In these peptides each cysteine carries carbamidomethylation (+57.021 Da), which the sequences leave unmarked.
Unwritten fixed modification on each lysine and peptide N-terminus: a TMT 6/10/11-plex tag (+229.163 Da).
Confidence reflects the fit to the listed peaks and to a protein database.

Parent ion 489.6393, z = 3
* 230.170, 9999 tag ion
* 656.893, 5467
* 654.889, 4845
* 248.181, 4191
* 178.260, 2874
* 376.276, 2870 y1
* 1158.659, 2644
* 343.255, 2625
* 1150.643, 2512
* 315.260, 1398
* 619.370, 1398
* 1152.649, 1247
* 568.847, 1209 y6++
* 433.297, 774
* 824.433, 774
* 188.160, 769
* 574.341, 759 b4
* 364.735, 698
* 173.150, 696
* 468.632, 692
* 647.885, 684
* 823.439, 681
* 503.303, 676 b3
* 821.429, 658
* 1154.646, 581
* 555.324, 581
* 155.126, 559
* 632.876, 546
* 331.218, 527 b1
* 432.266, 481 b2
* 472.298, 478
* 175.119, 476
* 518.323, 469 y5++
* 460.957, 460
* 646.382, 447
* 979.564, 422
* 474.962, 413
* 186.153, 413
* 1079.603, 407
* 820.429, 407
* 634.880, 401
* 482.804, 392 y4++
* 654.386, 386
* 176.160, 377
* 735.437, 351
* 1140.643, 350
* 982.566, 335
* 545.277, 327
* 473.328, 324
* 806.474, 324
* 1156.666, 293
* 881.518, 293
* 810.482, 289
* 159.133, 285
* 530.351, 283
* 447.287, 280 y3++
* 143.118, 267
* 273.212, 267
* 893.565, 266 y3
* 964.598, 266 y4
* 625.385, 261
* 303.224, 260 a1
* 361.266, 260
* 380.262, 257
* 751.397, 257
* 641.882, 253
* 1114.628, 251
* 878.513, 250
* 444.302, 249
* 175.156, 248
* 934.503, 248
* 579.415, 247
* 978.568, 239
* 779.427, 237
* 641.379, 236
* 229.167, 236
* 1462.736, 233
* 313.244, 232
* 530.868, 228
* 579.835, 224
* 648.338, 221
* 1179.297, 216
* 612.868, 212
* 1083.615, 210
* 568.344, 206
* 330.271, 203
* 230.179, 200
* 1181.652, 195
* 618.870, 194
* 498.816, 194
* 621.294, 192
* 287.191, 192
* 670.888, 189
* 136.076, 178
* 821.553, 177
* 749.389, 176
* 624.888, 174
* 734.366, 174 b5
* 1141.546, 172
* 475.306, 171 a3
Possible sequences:
  TTAACKK - 0.90
PTMs: only the fixed ones
Calculated mass: 1465.8895 Da
Mass error: +4.5 ppm
Intensity explained: 25%
Bonds covered: 6 of 6
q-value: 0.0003
Precursor neutral mass: 1465.896 Da
Order not shown by the fragments: none

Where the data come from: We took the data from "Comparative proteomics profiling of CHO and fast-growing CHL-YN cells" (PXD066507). Taxonomy: Cricetulus griseus. Sample conditions: tmt channels: CHO-K1-IgG cells, CHL-YN-IgG cells, lung tissue (triplicates); fraction: 24. For digestion, trypsin was used. Spectra were recorded on Orbitrap Fusion Lumos using HCD fragmentation.